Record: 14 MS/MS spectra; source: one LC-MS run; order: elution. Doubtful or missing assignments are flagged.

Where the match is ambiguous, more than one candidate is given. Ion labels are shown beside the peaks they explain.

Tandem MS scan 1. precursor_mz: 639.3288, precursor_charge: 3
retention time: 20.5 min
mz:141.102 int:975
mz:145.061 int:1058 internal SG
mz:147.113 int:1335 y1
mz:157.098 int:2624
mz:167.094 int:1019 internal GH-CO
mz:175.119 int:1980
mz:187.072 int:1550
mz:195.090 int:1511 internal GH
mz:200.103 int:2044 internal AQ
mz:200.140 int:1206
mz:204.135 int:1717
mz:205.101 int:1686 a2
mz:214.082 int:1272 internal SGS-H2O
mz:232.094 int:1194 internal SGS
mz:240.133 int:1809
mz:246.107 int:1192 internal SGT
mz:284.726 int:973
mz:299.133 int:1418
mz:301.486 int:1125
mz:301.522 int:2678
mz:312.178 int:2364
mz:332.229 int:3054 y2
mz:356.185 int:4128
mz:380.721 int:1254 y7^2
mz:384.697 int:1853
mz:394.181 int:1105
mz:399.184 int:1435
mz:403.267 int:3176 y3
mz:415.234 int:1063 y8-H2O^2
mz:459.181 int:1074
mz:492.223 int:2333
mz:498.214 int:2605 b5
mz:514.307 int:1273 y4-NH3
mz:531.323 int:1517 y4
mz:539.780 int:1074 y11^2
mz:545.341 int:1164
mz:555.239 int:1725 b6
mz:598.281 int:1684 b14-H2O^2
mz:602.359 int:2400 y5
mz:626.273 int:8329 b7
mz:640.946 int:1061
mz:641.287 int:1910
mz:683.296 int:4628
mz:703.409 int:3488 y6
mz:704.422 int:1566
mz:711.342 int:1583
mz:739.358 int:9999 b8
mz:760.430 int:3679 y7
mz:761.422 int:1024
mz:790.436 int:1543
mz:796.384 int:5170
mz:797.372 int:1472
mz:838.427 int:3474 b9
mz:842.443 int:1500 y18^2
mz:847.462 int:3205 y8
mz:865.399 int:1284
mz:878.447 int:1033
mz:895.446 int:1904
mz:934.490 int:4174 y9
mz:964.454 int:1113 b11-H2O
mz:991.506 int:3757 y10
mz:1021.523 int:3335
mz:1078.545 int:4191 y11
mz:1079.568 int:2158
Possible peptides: {"TMGHAGAIVSGSSGTAQAK[Carbamidomethyl]K": 0.60, "TMGHAGAIVSGSSGTAQAKK[Carbamidomethyl]": 0.15}
These differ only in where the modification sits.

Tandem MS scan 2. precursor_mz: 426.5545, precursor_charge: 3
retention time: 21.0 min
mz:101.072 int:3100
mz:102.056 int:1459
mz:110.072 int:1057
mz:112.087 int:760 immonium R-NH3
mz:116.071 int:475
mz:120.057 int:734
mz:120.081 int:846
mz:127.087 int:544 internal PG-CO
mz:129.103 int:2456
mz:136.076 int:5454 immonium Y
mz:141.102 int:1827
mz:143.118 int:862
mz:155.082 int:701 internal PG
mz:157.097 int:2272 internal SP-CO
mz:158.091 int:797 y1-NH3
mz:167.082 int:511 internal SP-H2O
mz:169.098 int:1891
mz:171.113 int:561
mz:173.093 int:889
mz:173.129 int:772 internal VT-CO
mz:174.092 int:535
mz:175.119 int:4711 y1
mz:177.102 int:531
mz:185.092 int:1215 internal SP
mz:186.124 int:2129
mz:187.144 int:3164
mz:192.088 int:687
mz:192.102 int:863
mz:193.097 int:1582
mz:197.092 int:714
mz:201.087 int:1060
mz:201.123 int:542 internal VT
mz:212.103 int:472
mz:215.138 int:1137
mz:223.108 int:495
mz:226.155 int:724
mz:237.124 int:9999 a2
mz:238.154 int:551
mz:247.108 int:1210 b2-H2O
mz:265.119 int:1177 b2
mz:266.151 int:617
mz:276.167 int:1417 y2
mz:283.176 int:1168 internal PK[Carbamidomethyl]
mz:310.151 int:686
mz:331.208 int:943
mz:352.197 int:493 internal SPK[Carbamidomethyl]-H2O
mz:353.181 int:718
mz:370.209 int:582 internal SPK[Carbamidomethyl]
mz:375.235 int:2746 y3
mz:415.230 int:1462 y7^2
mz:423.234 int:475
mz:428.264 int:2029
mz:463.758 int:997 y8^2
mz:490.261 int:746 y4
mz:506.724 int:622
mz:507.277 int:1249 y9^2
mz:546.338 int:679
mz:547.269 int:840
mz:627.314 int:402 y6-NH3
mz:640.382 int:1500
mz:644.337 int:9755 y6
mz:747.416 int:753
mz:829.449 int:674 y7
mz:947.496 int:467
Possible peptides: {"TYSPK[Carbamidomethyl]PGDVTR": 0.90}
Monoisotopic mass: 1276.6412 Da
Precursor mass error: +0.4 ppm
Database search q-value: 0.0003
Taxon: Streptomyces peucetius

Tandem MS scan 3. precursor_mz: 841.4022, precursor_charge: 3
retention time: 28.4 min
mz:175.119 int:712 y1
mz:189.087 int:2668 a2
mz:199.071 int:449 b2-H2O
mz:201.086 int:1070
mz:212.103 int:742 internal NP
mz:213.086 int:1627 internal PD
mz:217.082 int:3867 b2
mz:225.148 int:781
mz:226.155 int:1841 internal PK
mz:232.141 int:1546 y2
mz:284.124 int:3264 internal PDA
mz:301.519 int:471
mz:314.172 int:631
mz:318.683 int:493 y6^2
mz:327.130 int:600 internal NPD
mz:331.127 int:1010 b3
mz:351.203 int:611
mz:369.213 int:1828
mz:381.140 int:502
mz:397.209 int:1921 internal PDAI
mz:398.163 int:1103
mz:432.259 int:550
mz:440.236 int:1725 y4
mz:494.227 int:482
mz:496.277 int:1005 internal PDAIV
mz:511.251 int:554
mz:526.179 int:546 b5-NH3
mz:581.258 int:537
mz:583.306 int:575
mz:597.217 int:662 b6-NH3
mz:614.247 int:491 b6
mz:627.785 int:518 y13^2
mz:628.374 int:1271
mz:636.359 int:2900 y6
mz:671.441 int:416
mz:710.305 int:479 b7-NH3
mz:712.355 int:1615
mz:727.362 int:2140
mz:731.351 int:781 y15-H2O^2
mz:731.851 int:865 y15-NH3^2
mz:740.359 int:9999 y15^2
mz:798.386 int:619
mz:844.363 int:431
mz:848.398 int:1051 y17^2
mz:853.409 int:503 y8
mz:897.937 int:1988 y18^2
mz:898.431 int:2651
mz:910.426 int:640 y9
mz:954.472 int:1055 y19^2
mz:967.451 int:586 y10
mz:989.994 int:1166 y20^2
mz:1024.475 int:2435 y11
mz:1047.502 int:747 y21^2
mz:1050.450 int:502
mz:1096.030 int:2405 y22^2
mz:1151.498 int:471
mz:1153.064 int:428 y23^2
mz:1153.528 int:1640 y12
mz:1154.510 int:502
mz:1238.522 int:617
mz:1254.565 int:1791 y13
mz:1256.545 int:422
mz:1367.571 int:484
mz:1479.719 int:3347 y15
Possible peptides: {"SENPDAIVTDPKTEGGGGC[Carbamidomethyl]PVAHGR with an M+1 precursor": 0.99}
Monoisotopic mass: 2520.1663 Da
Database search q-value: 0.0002

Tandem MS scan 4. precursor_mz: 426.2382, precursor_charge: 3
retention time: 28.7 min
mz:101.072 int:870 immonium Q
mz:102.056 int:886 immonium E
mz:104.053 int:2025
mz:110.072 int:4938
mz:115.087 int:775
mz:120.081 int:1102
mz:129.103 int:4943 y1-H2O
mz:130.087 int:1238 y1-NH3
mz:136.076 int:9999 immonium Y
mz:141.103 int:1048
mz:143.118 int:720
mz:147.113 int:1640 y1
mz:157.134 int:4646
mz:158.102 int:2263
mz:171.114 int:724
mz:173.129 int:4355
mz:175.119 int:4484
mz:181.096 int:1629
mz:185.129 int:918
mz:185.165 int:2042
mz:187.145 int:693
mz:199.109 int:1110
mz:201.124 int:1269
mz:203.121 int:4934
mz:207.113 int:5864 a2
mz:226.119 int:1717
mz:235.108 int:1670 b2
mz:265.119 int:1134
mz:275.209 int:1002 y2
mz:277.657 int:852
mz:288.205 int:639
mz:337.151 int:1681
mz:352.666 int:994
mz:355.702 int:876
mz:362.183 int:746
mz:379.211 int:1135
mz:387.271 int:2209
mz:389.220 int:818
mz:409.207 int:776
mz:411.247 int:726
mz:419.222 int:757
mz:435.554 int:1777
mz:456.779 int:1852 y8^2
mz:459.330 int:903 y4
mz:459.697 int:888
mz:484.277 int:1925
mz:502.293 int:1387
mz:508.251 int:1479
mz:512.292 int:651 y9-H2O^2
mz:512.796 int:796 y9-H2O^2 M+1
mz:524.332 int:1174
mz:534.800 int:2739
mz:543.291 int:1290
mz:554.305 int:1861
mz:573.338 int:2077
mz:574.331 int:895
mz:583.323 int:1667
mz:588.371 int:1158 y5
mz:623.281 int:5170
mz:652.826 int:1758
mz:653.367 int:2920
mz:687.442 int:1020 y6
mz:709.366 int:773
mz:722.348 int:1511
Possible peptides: {"AYEPQVEALKK with an M+1 precursor": 0.95}
Monoisotopic mass: 1274.6871 Da
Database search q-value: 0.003
Taxon: Streptomyces peucetius

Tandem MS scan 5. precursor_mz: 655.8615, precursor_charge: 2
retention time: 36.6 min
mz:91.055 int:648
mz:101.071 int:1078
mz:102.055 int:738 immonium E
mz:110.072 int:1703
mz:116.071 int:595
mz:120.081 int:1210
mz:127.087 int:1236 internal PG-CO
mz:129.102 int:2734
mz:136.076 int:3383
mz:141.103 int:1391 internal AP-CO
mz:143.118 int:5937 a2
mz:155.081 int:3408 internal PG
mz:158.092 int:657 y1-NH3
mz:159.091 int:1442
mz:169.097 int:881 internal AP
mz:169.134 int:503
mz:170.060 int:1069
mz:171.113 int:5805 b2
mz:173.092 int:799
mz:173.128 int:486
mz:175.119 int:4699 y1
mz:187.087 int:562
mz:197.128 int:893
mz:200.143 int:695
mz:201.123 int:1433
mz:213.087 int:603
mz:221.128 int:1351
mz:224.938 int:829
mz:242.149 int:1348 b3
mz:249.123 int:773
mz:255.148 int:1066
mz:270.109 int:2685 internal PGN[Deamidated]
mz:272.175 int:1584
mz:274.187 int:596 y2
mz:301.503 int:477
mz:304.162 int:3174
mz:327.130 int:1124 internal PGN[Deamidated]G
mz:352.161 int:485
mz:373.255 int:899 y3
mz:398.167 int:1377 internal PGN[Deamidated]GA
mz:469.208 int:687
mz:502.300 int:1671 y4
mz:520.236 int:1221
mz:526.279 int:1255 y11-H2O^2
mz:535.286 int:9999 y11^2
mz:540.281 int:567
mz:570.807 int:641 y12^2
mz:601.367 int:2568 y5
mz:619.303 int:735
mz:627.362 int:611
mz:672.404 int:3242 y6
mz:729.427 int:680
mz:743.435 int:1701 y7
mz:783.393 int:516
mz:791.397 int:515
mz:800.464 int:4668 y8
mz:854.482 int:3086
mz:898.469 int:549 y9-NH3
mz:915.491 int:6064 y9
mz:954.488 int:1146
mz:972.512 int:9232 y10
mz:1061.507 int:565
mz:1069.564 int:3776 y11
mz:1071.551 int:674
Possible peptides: {"GIAPGN[Deamidated]GAAVEVVR": 0.99}
Monoisotopic mass: 1309.6990 Da
Precursor mass error: +7.2 ppm
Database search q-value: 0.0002
Taxon: Streptomyces peucetius

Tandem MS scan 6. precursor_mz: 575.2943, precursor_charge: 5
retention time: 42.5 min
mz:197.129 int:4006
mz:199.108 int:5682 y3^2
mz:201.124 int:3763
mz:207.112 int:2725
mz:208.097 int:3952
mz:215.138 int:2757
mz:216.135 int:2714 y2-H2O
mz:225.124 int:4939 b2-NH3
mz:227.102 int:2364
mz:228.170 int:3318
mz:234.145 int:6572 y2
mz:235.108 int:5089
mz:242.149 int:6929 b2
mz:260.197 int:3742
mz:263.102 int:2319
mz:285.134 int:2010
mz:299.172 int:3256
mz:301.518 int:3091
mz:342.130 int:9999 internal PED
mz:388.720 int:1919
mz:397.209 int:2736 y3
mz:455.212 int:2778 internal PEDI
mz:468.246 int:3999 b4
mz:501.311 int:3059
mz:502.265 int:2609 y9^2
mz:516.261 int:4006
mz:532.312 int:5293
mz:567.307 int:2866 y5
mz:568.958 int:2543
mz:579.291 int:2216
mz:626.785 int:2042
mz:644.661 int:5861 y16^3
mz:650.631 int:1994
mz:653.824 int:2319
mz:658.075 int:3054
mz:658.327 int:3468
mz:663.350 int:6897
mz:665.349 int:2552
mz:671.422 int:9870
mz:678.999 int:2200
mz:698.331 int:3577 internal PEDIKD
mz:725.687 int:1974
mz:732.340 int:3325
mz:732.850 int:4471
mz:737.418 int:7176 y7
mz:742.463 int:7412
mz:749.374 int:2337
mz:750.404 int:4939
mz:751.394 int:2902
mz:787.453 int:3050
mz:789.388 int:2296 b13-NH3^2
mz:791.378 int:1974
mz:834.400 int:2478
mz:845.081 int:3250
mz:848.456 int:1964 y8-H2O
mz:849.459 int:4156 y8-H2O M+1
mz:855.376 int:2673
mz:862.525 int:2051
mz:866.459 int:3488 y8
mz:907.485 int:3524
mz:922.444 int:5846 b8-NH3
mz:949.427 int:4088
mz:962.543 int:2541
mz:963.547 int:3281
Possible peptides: {"LQPEDIKDQRELEWSHEGIVAYSK with an M+2 precursor": 0.90}
Monoisotopic mass: 2869.4246 Da
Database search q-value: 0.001
Taxon: Streptomyces peucetius

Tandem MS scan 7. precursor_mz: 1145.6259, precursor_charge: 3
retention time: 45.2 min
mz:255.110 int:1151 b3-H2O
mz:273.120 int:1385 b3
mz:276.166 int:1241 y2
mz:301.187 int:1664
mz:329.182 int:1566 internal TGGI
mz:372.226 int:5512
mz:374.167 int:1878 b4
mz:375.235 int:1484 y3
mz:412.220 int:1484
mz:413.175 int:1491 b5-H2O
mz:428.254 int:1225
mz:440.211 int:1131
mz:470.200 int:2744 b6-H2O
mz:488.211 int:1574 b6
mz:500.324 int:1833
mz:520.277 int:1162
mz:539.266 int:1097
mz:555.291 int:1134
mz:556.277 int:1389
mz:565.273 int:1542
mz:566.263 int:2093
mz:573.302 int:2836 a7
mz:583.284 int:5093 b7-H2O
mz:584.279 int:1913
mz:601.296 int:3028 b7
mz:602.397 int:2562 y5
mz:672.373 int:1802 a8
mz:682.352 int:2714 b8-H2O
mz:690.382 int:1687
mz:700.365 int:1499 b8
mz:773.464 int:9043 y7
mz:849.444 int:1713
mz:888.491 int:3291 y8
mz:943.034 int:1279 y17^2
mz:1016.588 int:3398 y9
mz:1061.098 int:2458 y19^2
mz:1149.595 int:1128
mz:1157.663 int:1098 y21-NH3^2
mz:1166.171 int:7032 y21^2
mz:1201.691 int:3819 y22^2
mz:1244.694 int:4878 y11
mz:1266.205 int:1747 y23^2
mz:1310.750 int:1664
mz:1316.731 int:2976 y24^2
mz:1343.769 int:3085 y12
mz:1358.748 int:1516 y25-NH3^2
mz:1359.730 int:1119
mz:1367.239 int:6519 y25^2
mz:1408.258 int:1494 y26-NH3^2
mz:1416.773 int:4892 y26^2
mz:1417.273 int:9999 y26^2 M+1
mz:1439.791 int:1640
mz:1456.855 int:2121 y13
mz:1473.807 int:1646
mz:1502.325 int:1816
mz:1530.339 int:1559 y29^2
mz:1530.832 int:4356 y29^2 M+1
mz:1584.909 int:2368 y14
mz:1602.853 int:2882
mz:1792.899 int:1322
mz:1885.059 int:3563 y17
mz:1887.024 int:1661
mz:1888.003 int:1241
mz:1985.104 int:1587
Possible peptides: {"GSQTGGIVTTEAPIHVSNVQLVVEKDGNKVVTR with an M+2 precursor": 0.99}
Monoisotopic mass: 3431.8372 Da
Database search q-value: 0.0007

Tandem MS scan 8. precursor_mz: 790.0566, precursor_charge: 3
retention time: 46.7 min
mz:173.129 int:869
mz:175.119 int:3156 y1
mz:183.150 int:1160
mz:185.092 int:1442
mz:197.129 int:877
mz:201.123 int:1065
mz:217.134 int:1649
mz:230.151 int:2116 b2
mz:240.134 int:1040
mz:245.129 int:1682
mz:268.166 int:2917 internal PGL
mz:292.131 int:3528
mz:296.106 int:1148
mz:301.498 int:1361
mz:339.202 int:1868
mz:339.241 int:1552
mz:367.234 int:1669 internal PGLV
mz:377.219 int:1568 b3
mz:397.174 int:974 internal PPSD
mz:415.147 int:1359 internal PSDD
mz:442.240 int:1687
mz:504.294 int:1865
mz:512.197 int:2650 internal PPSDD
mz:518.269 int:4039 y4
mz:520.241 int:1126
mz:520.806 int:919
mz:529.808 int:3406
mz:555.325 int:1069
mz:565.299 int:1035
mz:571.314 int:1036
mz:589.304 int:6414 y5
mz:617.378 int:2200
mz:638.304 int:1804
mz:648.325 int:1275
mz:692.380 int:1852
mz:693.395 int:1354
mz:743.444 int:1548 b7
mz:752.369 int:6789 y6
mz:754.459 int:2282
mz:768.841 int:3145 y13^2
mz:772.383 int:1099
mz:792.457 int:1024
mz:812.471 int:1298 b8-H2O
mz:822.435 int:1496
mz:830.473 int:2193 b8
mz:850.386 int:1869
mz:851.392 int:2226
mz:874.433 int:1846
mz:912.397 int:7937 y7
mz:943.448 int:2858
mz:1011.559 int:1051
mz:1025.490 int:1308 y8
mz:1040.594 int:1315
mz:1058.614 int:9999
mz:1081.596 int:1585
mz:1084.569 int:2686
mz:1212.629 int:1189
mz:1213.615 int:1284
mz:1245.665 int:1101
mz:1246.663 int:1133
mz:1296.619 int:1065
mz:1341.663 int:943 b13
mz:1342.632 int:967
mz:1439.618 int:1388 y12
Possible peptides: {"TKFPGLVSPPSDDIC[Carbamidomethyl]YATQNR with an M+2 precursor": 0.99}
Monoisotopic mass: 2365.1372 Da
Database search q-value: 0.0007
Taxon: Streptomyces peucetius

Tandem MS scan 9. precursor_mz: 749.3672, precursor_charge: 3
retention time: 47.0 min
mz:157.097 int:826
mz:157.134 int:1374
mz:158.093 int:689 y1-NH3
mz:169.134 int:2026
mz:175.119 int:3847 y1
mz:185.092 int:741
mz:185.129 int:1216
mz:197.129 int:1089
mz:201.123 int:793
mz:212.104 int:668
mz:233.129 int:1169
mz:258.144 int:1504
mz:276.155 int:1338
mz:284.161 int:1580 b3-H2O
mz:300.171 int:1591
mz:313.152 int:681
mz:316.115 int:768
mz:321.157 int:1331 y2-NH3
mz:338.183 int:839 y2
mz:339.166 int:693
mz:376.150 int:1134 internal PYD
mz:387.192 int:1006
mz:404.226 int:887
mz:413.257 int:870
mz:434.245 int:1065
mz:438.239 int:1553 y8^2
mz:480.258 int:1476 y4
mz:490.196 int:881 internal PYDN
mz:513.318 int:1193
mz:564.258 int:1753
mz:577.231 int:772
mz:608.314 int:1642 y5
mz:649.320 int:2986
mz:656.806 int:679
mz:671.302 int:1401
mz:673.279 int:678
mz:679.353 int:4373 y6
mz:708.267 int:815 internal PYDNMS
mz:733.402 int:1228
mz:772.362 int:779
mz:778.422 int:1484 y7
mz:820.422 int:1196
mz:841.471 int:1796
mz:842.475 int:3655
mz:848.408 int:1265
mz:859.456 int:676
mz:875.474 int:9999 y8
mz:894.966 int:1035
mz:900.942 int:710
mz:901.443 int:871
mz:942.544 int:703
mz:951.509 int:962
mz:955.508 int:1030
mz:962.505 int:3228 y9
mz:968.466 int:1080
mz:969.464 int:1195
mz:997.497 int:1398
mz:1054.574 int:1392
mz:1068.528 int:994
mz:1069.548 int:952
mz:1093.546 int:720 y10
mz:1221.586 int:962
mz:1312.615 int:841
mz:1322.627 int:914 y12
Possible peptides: {"TSLSSVSPYDNMSPVAQAAYR with an M+2 precursor": 0.90}
Monoisotopic mass: 2243.0528 Da
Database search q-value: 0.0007
Taxon: Streptomyces peucetius

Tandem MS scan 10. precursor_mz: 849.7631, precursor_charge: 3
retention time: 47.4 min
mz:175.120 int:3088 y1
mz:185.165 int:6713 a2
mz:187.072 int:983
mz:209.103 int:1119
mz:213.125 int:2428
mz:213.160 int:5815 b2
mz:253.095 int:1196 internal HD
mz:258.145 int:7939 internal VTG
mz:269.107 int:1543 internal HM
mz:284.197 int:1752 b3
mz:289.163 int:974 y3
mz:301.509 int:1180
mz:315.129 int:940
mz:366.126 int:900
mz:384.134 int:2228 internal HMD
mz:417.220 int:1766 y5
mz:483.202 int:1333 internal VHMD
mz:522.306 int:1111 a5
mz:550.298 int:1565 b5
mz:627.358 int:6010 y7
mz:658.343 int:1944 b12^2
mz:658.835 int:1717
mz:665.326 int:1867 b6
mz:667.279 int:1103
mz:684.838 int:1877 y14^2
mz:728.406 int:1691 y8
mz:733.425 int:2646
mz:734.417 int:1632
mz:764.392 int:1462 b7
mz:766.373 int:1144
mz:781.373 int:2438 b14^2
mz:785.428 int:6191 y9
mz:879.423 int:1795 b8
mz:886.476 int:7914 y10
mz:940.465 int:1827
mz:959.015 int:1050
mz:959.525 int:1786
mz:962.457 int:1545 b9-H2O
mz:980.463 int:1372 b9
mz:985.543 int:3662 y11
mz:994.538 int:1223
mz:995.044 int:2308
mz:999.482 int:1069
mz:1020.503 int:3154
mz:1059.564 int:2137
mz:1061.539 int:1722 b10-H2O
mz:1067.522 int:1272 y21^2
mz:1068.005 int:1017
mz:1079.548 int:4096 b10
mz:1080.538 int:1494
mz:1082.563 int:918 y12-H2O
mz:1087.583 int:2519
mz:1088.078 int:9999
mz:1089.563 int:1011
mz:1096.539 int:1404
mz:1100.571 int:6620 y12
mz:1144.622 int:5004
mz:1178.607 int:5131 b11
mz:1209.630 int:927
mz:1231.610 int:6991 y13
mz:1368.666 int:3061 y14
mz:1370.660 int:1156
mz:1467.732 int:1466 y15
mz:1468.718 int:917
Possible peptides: {"VLAEHDVDTVVHMDVTGTPLGAGGR with an M+1 precursor": 0.99}
Monoisotopic mass: 2545.2595 Da
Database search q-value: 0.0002

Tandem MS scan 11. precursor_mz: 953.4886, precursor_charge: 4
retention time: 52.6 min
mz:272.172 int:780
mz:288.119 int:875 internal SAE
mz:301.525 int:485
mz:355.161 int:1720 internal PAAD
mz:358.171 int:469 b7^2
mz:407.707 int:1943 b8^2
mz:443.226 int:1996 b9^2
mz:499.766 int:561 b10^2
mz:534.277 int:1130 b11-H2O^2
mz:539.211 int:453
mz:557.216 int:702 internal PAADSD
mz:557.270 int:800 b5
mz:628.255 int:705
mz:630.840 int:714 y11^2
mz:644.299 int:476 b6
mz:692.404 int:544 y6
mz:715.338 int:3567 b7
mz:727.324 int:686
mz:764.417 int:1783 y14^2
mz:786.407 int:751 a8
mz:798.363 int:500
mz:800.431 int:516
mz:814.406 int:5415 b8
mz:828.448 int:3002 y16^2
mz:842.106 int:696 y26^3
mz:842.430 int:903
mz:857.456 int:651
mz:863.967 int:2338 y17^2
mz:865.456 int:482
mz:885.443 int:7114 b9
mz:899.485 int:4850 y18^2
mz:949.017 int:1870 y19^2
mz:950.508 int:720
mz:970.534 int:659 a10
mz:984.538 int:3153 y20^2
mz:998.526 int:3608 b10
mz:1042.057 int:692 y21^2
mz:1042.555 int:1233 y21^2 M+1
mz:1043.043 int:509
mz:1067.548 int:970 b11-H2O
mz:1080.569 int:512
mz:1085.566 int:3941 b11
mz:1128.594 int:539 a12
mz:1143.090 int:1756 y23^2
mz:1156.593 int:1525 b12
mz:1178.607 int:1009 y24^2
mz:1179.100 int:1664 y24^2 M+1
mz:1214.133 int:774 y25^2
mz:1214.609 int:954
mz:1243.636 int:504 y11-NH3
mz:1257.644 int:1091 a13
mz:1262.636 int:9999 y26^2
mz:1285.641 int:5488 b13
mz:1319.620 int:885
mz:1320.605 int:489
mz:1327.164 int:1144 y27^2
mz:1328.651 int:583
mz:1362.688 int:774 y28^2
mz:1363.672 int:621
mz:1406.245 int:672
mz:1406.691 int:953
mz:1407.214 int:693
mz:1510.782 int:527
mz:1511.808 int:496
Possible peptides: {"DRAVDSAVALSAEPAADSDAVAAGAPGLPGREEVFATVR with an M+2 precursor": 0.99}
Monoisotopic mass: 3807.9028 Da
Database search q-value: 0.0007

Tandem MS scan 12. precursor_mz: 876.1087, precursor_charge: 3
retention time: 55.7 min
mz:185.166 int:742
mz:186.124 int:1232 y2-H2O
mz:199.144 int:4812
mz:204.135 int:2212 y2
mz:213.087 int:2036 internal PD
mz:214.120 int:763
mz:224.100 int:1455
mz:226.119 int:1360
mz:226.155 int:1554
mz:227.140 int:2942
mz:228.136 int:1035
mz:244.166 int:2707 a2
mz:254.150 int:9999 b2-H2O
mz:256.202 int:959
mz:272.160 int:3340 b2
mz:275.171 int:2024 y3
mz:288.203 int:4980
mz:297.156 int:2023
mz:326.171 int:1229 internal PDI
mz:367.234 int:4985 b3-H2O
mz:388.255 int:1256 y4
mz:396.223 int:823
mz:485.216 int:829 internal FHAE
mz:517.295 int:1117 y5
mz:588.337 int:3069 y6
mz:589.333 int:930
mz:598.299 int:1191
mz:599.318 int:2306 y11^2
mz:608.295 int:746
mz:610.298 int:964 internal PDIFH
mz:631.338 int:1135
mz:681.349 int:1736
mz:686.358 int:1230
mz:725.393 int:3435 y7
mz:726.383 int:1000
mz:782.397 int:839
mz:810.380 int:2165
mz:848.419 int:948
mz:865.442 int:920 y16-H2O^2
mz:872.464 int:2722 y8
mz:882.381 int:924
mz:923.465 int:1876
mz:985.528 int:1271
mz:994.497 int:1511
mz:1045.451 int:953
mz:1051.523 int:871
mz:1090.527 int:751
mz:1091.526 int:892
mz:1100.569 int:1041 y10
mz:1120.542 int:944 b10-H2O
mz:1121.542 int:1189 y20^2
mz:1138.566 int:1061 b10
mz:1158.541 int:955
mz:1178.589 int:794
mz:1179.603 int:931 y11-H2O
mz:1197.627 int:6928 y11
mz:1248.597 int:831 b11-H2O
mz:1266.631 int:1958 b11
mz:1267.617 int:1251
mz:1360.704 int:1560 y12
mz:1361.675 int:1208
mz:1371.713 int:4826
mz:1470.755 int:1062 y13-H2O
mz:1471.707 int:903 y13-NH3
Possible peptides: {"[Carbamidomethyl]-LTIWGNHSATQYPDIFHAEIAGK": 0.70}

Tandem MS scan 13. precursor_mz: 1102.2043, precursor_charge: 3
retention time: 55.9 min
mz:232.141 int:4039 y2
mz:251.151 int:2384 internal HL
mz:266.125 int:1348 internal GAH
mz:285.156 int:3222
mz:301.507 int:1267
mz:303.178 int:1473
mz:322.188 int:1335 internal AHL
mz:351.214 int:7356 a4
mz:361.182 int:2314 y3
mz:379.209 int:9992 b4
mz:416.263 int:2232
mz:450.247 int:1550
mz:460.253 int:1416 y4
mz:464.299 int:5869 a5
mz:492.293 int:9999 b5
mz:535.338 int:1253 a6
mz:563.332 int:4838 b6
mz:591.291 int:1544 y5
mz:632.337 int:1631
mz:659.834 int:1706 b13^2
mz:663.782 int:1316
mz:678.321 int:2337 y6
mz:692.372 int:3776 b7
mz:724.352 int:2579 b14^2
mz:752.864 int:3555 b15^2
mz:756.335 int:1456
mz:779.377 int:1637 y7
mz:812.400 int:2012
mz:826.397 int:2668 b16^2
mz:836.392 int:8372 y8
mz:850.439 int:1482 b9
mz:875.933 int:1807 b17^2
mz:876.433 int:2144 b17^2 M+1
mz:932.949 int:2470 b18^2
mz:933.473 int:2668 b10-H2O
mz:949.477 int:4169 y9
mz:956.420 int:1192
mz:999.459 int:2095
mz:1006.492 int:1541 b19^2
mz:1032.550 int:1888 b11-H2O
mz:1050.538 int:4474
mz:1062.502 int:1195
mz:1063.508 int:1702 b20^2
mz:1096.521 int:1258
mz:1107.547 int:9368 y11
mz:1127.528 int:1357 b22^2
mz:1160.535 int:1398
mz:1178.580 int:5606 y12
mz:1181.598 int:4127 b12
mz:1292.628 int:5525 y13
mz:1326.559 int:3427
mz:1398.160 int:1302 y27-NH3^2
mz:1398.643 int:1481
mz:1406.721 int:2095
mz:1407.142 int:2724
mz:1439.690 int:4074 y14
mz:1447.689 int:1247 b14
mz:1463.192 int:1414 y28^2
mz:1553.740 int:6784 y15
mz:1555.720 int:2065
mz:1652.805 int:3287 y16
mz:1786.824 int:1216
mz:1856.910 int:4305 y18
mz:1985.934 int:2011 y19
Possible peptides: {"LGAHLAEGTTVMHEGFVNFNAGTLGTSMVEGR with an M+1 precursor": 0.99}
Monoisotopic mass: 3302.5812 Da
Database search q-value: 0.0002
Taxon: Streptomyces peucetius

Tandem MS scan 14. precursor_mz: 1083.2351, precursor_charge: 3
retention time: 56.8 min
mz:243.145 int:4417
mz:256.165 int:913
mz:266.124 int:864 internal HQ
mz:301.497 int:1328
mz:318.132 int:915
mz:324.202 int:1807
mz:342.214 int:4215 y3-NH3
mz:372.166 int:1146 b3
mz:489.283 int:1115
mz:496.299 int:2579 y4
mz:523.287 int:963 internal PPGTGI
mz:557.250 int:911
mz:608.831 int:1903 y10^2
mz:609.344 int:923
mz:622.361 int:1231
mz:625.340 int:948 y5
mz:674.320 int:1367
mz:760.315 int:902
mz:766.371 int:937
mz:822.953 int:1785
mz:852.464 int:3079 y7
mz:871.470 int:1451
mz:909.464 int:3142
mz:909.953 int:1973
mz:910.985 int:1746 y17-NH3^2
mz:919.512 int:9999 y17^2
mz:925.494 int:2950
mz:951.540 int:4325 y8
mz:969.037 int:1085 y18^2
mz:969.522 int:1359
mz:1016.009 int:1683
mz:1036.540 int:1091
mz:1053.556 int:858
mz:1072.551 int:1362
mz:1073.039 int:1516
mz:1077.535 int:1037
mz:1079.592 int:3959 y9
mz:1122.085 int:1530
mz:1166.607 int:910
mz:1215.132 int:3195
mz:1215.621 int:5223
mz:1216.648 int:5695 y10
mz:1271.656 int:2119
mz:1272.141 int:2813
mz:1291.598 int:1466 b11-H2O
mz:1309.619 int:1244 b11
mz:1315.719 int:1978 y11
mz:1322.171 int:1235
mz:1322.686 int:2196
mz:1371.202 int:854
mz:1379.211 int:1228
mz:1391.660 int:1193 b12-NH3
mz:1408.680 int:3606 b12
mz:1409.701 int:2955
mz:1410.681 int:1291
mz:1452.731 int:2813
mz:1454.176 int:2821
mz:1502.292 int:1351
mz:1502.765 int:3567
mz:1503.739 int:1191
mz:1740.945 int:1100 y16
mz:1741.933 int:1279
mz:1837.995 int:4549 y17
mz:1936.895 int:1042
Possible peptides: {"WGQTAFDEFKVVPPGTGIVHQVNIEHLAR with an M+2 precursor": 0.90}
Monoisotopic mass: 3244.6782 Da
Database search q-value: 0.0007
Taxon: Streptomyces peucetius

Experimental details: The sample analysed here came from Streptomyces peucetius subsp. caesius. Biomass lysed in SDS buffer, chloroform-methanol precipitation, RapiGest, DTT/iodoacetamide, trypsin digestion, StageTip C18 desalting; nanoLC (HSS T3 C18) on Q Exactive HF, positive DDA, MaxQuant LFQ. Peptides were produced with trypsin as the protease. Measured on Q Exactive HF (HCD).